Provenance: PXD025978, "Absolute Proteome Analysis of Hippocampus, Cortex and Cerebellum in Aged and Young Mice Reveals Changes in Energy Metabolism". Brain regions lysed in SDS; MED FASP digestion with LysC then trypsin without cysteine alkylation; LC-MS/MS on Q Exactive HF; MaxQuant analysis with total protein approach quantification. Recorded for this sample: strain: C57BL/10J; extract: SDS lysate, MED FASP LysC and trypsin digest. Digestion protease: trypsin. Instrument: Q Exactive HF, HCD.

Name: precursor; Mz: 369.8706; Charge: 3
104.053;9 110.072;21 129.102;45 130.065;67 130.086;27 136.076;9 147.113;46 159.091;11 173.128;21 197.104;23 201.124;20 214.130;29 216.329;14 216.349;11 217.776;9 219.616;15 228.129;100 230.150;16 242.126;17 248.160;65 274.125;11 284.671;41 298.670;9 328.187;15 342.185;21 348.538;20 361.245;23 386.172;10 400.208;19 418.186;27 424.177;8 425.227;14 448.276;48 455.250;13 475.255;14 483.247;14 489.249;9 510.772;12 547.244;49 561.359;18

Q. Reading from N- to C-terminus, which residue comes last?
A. Lysine, K.

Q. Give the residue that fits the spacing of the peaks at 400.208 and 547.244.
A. Peak-to-peak difference 147.036; matches methionine (M) with oxidation, residue mass 147.035.

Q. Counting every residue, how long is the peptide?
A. Residues: 9.

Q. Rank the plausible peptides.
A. GRWM(+15.99)LSLTK (very strong)

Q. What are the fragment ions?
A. {"y1": 147.113, "y2": 248.160, "y3": 361.245, "y4": 448.276, "y5": 561.359, "b2": 214.130, "b3": 400.208, "b4": 547.244, "b4^2+": 274.125, "y1-H2O": 129.102, "y1-NH3": 130.086, "y2-H2O": 230.150, "b2-NH3": 197.104, "b4-CH4SO": 483.247, "parent-CH4SO^3+": 348.538, "internal LS-CO": 173.128, "internal LS": 201.124, "imm(M)": 104.053, "imm(W)": 159.091}

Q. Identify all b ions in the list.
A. b2, b3 and b4.

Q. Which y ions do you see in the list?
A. y1, y2, y3, y4 and y5.

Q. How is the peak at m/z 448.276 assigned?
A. m/z 448.276 is labelled y4, which refers to the last 4 residues (SLTK), charge 1+.

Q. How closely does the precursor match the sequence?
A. Theory gives m/z 369.8708; the error is then -0.6 ppm.